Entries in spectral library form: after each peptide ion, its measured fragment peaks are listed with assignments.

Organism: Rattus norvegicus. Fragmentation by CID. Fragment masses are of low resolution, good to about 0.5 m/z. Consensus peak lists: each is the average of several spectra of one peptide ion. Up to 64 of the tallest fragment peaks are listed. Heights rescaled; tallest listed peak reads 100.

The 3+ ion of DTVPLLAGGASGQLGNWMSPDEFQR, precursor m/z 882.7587
450.40 <11.1> / 579.30 <21.4> [y4] / 639.40 <15.9> [b6] / 683.90 <10.7> [y11²⁺] / 692.40 <12.7> [b7-H2O] / 694.30 <16.4> [y5]
702.10 <19.7> / 710.30 <19.9> [b7] / 713.70 <16.4> / 740.50 <11.5> [y12²⁺] / 767.40 <9.4> [b8] / 772.00 <17.7>
777.80 <14.9> / 791.30 <50.4> [y6] / 792.40 <16.6> [y6 isotope] / 810.30 <11.3> / 811.00 <9.4> / 819.50 <58.8> [b17²⁺]
824.20 <8.1> / 833.10 <22.4> [y14²⁺] / 845.70 <10.4> / 846.80 <16.4> / 848.30 <8.6> / 852.10 <11.8>
853.10 <10.4> / 855.50 <18.2> / 856.60 <17.6> / 858.00 <8.3> / 860.40 <20.6> [y7-H2O] / 861.40 <22.5>
862.20 <14.9> / 863.50 <12.0> / 864.60 <14.9> / 865.20 <16.4> / 866.00 <10.4> / 867.30 <24.9>
867.70 <14.0> / 869.80 <14.9> / 870.70 <10.7> / 873.10 <16.4> / 920.10 <8.6> / 928.40 <15.1> [b19²⁺]
929.10 <10.4> / 940.90 <12.5> [y17²⁺] / 960.00 <12.7> / 968.90 <47.9> [y18²⁺] / 969.50 <39.9> / 978.80 <8.6>
982.40 <11.7> [b11] / 995.70 <11.2> / 999.20 <8.3> / 1004.70 <51.0> [y19²⁺] / 1005.60 <9.7> / 1009.40 <28.8> [y8]
1010.50 <12.7> [y8 isotope] / 1011.80 <8.1> / 1052.50 <35.9> / 1061.20 <21.3> [y20²⁺] / 1109.20 <8.5> / 1157.60 <22.0>
1158.20 <9.5> / 1166.20 <100.0> [y22²⁺] / 1167.10 <16.0> / 1183.70 <9.1>
Confidence in the match: 99%

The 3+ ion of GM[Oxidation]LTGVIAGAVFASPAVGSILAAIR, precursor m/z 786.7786
288.10 <10.4> [y2] / 359.40 <30.6> [y3] / 430.40 <53.6> [y4] / 534.20 <27.3> [y11²⁺] / 534.90 <12.8> / 543.20 <44.3> [y5]
544.30 <14.4> [y5 isotope] / 557.20 <11.5> [b6-H2O] / 574.80 <8.0> / 575.30 <16.3> [b6] / 577.70 <18.5> [y12²⁺] / 578.60 <7.7>
613.90 <7.8> / 646.40 <7.7> [b14²⁺] / 686.20 <12.4> / 687.20 <23.6> [y14²⁺] / 688.30 <20.3> / 730.30 <18.2> [b16²⁺]
736.70 <14.4> [y15²⁺] / 741.10 <10.7> / 743.50 <21.1> [y7] / 744.30 <12.2> / 759.30 <53.7> [b8] / 760.40 <14.8> [b8 isotope]
770.90 <9.0> [b17-H2O²⁺] / 771.60 <16.3> / 772.10 <10.2> [y16²⁺] / 774.90 <10.2> / 800.30 <24.9> [y8 or y17²⁺] / 801.50 <8.3>
836.00 <19.2> [y18²⁺] / 887.30 <15.6> [b10] / 888.30 <13.6> / 892.40 <32.1> [y19²⁺] / 893.50 <13.1> / 899.30 <55.8> [y9]
900.10 <11.6> / 908.60 <9.9> [b20²⁺] / 909.20 <12.6> / 956.10 <14.4> [b21-H2O²⁺] / 964.50 <21.7> / 965.40 <54.5> [b21²⁺]
970.70 <11.2> [y21²⁺ or y10] / 986.30 <43.6> [b11] / 987.30 <24.0> [b11 isotope] / 991.60 <8.0> [b22-H2O²⁺] / 1000.60 <49.3> [b22²⁺] / 1001.30 <16.4>
1021.20 <12.2> [y22²⁺] / 1036.10 <54.8> [b23²⁺] / 1037.10 <20.7> / 1067.60 <57.0> [y11] / 1068.60 <26.7> [y11 isotope] / 1083.70 <8.4> [b24-H2O²⁺]
1092.50 <100.0> [b24²⁺] / 1093.30 <14.2> / 1133.40 <12.0> [b12] / 1154.60 <23.4> [y12] / 1155.40 <11.4> [y12 isotope] / 1204.30 <41.6> [b13]
1205.40 <25.2> [b13 isotope] / 1291.40 <31.2> [b14] / 1292.50 <21.0> [b14 isotope] / 1293.40 <7.6>
Confidence in the match: 99%

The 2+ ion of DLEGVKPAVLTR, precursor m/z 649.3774
201.20 <12.0> [a2] / 229.20 <8.8> [b2] / 383.20 <9.5> / 389.40 <8.8> [y3] / 393.00 <11.4> [y7²⁺] / 412.30 <8.4>
415.20 <21.9> [b4] / 452.40 <7.0> / 469.30 <9.2> / 470.90 <52.2> [y9²⁺] / 471.60 <14.8> / 486.40 <15.7>
488.50 <7.8> [y4] / 514.30 <22.5> [b5] / 515.30 <8.9> [b5 isotope] / 526.60 <30.9> [y10-H2O²⁺] / 535.60 <42.1> [y10²⁺] / 536.60 <10.7>
538.50 <8.9> / 577.60 <11.2> / 592.10 <90.5> [y11²⁺] / 593.10 <25.0> / 595.60 <14.5> / 601.20 <9.9>
603.30 <13.5> / 604.00 <11.4> / 610.50 <7.7> / 612.40 <17.1> / 617.60 <8.1> / 618.60 <12.5>
619.50 <7.1> / 620.40 <8.6> / 621.70 <16.4> / 622.40 <6.7> / 626.60 <20.4> / 627.50 <21.9>
628.10 <18.0> / 628.90 <8.5> / 630.30 <11.4> / 631.70 <27.5> / 632.60 <25.3> / 633.60 <10.4>
635.10 <7.5> / 636.80 <9.7> / 638.60 <25.0> / 639.70 <35.8> / 640.30 <46.8> [parent-H2O²⁺] / 641.20 <59.3>
656.50 <24.6> [y6] / 657.60 <9.2> [y6 isotope] / 669.50 <17.2> / 726.40 <24.3> / 736.80 <16.8> / 737.50 <10.3>
784.60 <100.0> [y7] / 785.60 <45.0> [y7 isotope] / 786.80 <18.4> / 852.40 <7.0> / 883.60 <12.6> [y8] / 940.60 <27.7> [y9]
941.60 <11.8> [y9 isotope] / 972.50 <7.0> / 1069.70 <7.1> [y10] / 1101.50 <9.1>
Confidence in the match: 99%